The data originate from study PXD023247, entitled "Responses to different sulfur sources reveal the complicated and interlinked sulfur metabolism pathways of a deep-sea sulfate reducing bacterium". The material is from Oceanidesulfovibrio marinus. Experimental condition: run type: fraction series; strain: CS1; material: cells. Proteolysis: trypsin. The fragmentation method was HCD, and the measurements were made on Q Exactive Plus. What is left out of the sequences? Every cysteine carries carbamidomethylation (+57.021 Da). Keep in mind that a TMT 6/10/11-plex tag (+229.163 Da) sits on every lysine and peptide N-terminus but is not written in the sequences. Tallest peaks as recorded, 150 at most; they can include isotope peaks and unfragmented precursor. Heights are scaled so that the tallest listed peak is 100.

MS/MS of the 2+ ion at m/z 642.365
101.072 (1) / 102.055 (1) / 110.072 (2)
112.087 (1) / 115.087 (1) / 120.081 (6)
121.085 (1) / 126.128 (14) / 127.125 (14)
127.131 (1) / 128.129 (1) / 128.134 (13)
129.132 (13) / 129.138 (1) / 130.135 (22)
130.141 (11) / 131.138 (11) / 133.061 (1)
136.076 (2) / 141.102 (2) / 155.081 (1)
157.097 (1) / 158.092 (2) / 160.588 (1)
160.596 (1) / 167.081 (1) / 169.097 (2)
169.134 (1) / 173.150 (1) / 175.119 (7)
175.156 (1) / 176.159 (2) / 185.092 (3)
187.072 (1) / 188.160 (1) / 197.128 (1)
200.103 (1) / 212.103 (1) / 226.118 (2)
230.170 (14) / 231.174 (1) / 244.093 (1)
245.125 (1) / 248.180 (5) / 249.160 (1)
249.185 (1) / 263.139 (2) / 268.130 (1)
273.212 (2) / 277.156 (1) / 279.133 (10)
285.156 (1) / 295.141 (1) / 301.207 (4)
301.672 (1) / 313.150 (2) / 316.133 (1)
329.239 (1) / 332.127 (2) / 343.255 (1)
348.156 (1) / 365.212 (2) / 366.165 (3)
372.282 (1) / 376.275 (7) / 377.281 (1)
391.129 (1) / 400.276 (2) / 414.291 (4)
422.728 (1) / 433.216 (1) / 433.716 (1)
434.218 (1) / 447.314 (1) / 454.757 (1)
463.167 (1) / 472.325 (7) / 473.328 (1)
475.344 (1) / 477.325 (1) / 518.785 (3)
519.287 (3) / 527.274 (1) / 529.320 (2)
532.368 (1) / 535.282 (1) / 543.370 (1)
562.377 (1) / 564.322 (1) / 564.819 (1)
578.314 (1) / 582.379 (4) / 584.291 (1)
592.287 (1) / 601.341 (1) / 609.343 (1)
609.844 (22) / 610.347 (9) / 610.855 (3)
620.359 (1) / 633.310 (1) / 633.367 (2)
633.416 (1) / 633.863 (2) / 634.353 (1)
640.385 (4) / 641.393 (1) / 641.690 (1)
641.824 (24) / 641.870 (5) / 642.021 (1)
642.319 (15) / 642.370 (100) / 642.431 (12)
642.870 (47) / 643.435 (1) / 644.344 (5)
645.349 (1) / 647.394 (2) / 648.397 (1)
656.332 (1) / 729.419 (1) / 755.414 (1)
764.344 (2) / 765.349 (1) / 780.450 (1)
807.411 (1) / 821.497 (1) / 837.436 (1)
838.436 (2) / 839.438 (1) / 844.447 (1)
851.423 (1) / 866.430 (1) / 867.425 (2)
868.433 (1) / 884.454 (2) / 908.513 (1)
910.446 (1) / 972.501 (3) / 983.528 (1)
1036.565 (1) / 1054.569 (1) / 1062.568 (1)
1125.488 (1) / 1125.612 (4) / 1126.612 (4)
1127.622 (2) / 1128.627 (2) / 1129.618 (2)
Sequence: AVEDYTK
Est. probability: 99%
Calculated mass: 1282.7175 Da
Matched intensity: 54%
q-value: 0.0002
Protein: Tetratricopeptide repeat protein (DQK91_09365, A0A6P1ZHP8)
Protein positions: 290-296
Stretches of unproven order: none
Fragment matches: 102.055: imm. E | 126.128: tag reporter | 127.125: tag reporter | 127.131: tag reporter | 128.129: tag reporter | 128.134: tag reporter | 129.132: tag reporter | 129.138: tag reporter | 130.135: tag reporter | 130.141: tag reporter | 131.138: tag reporter | 136.076: imm. Y | 230.170: tag ion | 231.174: tag ion 13C | 273.212: a1 | 301.207: b1 | 372.282: a2 | 376.275: y1 | 377.281: y1 13C | 400.276: b2 | 477.325: y2 | 529.320: b3 | 633.367: precursor-H2O++ | 640.385: y3 | 641.393: y3 13C | 642.370: precursor++ | 642.870: precursor++ 13C | 644.344: b4 | 645.349: b4 13C | 755.414: y4 | 807.411: b5 | 867.425: y5-NH3 | 868.433: y5-NH3 13C | 884.454: y5 | 983.528: y6